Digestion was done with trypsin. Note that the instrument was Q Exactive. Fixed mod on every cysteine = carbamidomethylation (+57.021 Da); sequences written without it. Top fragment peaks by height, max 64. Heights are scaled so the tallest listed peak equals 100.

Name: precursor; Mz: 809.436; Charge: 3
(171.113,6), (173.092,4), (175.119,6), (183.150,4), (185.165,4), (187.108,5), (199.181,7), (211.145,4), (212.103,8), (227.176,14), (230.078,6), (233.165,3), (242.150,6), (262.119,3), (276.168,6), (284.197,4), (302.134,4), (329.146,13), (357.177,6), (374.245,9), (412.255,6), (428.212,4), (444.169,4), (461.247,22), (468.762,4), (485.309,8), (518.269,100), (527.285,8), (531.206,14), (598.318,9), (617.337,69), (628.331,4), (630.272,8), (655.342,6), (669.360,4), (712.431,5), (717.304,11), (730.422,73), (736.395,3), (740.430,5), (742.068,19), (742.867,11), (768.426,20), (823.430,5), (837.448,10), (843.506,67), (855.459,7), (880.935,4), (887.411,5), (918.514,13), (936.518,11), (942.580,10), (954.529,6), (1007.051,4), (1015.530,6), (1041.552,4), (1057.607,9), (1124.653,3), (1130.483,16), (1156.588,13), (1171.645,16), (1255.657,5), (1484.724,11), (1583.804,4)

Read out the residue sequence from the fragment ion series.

For the precursor at m/z 809.436 in charge state 3+, the neutral mass is 2425.286 Da.

Starting from water plus a proton (19.018), the y series reads from the C-terminus:
y1 175.119: +156.101 = R
y2 276.168: +101.049 = T
y4 461.247: +185.079 = perhaps A + N, or G + Q (order unknown)
y5 518.269: +57.022 = G
y6 617.337: +99.068 = V
y7 730.422: +113.085 = L/I
y8 843.506: +113.084 = L/I
y9 942.580: +99.074 = V
y10 1057.607: +115.027 = D
y11 1171.645: +114.038 = N
Intact peptide (MH+) less the final y ion: 1254.65 = a gap (residues unknown)

b series read N-terminus first; origin at a proton (1.007):
b2 171.113: +170.106 = perhaps A + V, or G + L/I (order unknown)
b3 284.197: +113.084 = L/I
b4 412.255: +128.058 = Q
b5 527.285: +115.030 = D
b6 598.318: +71.033 = A
b7 655.342: +57.024 = G
b8 768.426: +113.084 = L/I
b9 855.459: +87.033 = S
b10 954.529: +99.070 = V
b11 1041.552: +87.023 = S
b12 1156.588: +115.036 = D
b13 1255.657: +99.069 = V
b15 1484.724: +229.067 = perhaps D + N (order unknown)
b16 1583.804: +99.080 = V

The steps fix [gap 170.106]LQDAGLSVSDVNDVLLVG[gap 185.079]TR, where a mass stands for residues that they leave open. Any L could be I.

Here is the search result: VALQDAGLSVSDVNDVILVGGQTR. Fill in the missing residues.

VA accounts for the 170.106 gap (calc. 170.106).
GQ accounts for the 185.079 gap (calc. 185.080).
The whole peptide comes to 2425.281 Da, against 2425.286 measured.

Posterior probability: 0.99
Assigned peaks: y5+ = 518.27, y7+ = 730.42, y6+ = 617.34, y8+ = 843.51, y4+ = 461.25, b8+ = 768.43, y11+ = 1171.65, IL internal = 227.18, b12+ = 1156.59, DVN internal = 329.15, b15+ = 1484.72, b10-H2O+ = 936.52, b9-H2O+ = 837.45, y9+ = 942.58, b6+ = 598.32, y10+ = 1057.61, b5+ = 527.29, IL-CO internal = 199.18, b9+ = 855.46, b7+ = 655.34, b2+ = 171.11, y2+ = 276.17, b10+ = 954.53, b4+ = 412.26, LQD internal = 357.18, LQ internal = 242.15, ND internal = 230.08, y1+ = 175.12, SV internal = 187.11, a8+ = 740.43, b13+ = 1255.66, ALQD internal = 428.21, b3+ = 284.20, DVND internal = 444.17, b16+ = 1583.80, b11+ = 1041.55, VSD internal = 302.13